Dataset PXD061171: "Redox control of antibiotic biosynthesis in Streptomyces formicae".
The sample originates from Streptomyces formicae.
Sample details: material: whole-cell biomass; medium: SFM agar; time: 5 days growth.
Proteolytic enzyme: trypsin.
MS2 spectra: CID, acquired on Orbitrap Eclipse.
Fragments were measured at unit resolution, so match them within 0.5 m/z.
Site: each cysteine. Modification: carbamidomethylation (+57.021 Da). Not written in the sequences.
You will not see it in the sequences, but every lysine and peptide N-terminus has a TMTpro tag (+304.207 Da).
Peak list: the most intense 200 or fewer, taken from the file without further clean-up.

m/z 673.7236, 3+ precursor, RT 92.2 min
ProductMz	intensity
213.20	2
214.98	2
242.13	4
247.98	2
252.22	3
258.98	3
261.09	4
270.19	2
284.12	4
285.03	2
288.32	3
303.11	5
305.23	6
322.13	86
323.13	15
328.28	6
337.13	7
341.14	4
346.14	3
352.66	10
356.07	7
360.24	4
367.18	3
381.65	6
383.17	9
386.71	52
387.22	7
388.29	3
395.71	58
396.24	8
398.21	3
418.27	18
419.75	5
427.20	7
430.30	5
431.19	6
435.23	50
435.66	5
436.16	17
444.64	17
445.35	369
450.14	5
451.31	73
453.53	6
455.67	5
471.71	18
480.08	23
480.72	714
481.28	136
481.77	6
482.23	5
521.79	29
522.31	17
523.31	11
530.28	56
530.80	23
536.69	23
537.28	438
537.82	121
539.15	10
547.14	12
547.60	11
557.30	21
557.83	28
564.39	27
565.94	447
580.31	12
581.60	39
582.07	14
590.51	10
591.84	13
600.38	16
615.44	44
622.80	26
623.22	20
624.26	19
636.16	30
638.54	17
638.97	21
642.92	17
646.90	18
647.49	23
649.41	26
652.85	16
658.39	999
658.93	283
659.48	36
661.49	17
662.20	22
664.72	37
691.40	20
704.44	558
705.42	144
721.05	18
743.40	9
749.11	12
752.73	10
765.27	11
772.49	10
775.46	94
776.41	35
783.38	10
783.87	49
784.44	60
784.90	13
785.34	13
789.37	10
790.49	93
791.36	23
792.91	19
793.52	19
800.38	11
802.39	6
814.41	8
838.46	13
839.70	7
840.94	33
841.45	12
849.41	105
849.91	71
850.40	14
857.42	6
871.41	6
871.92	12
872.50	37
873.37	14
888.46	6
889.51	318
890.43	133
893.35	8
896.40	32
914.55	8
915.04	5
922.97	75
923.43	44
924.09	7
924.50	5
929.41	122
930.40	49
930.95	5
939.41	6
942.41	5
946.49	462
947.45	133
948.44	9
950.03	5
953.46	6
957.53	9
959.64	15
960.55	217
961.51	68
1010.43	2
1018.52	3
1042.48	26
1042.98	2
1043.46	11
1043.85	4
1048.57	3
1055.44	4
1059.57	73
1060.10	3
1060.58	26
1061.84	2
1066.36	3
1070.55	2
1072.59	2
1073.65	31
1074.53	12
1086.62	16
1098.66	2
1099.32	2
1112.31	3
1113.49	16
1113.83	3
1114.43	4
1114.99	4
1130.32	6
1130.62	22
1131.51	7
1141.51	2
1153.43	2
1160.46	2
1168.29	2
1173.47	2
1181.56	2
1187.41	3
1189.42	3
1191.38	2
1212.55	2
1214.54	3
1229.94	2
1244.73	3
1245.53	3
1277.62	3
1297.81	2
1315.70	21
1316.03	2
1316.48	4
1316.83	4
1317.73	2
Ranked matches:
#1 LEGSVVAIGNAPTALFR (confidence 99%)
Modifications: only the fixed ones | Formula: C85[13C]7H152N22[15N]2O26 | Calculated monoisotopic mass: 2018.1485 Da | Precursor error: +0.2 ppm | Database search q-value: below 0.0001 | Protein: Cobalt-precorrin-8x methylmutase (KY5_6083, A0A291QHB7) | Residues: 131-147 | Taxon: Streptomyces formicae | Stretches of unproven order: L1-V5, V6-A7, P12-A14
Annotated peaks: 322.13 [y2], 435.23 [y3], 445.35 [y8^2+], 480.72 [b7^2+], 537.28 [b8^2+], 565.94 [y11^2+ or b9^2+], 615.44 [y12^2+], 622.80 [b10^2+], 649.41 [b11-18^2+], 658.39 [b11^2+], 704.44 [y6], 705.42 [y6 iso1], 775.46 [y7], 776.41 [y7 iso1], 790.49 [b5], 791.36 [b5 iso1], 849.41 [b15^2+], 889.51 [y8 or b6], 922.97 [b16^2+], 929.41 [y9-17], 930.40 [y9-17 iso1], 946.49 [y9], 947.45 [y9 iso1], 960.55 [b7], 961.51 [b7 iso1], 1059.57 [y10], 1073.65 [b8], 1074.53 [b8 iso1], 1315.70 [b11]